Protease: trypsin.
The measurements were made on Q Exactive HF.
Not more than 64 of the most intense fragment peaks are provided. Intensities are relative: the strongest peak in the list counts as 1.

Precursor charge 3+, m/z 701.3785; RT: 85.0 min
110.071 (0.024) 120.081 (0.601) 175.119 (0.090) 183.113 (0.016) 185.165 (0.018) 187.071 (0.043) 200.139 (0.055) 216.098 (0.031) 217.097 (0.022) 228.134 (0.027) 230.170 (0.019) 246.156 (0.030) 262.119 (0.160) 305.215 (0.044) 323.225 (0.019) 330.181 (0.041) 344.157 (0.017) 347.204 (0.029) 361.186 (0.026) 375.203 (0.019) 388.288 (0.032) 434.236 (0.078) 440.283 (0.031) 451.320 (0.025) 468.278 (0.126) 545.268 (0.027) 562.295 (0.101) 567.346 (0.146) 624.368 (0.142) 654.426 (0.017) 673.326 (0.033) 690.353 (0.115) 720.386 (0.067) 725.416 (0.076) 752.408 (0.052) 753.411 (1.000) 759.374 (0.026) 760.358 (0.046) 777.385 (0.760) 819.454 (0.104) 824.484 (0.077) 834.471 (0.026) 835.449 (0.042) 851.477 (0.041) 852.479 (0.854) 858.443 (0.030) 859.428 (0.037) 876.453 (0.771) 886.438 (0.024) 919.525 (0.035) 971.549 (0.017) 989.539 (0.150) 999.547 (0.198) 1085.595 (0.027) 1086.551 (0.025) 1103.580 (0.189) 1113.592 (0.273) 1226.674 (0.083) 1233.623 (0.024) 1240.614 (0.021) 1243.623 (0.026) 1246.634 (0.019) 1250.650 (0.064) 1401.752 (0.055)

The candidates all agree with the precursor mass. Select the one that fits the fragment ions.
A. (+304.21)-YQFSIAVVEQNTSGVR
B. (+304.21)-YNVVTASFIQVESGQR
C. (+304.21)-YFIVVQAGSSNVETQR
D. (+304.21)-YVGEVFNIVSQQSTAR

D, namely (+304.21)-YVGEVFNIVSQQSTAR. The counts of b and y ions that match are 2 for A, 2 for B, 2 for C and 19 for D.

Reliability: secure
Annotation: 120.081 = Imm-F, 175.119 = y1, 187.071 = internal GE, 200.139 = internal NI-CO, 216.098 = internal SQ, 228.134 = internal NI, 246.156 = y2, 262.119 = internal FN, 305.215 = intact tag, 330.181 = y3-NH3, 344.157 = internal SQQ, 347.204 = y3, 361.186 = internal VFN, 375.203 = internal FNI, 434.236 = y4, 440.283 = a1, 468.278 = b1, 545.268 = y5-NH3, 562.295 = y5, 567.346 = b2, 624.368 = b3, 673.326 = y6-NH3, 690.353 = y6, 725.416 = a4, 753.411 = b4, 759.374 = y7-H2O, 760.358 = y7-NH3, 777.385 = y7, 824.484 = a5, 834.471 = b5-H2O, 852.479 = b5, 858.443 = y8-H2O, 859.428 = y8-NH3, 876.453 = y8, 971.549 = a6, 989.539 = y9, 999.547 = b6, 1085.595 = a7, 1086.551 = y10-NH3, 1103.580 = y10, 1113.592 = b7, 1226.674 = b8, 1233.623 = y11-NH3, 1250.650 = y11